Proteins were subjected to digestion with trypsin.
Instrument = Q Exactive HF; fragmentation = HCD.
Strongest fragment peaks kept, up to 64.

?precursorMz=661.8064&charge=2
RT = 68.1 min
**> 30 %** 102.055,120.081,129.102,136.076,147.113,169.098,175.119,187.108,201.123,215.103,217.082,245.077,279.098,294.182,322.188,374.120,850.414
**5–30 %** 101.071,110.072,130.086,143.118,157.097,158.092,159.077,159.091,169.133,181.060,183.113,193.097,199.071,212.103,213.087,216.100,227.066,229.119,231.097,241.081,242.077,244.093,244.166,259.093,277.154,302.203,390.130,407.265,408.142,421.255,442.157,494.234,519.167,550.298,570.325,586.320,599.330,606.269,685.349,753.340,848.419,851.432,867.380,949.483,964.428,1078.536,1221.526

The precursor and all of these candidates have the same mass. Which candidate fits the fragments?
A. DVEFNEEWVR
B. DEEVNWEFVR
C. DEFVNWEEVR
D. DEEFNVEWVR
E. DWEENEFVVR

Answer: B (DEEVNWEFVR). b and y ions that find a matching peak: 2 for A, 8 for B, 3 for C, 5 for D and 1 for E.

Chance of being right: 0.99
Fragment assignments:
120.081 → imm(F)
245.077 → b2
217.082 → a2
175.119 → y1
374.120 → b3
850.414 → y6
102.055 → imm(E)
949.483 → y7
421.255 → y3
550.298 → y4
227.066 → b2-18
158.092 → y1-17
159.091 → imm(W)
1078.536 → y8
Probably co-isolated: VDEEYDYLFK (2+), giving y1 147.113, b2 215.103, y2 294.182, y3 407.265, y4 570.325, y6 848.419, y9 1221.526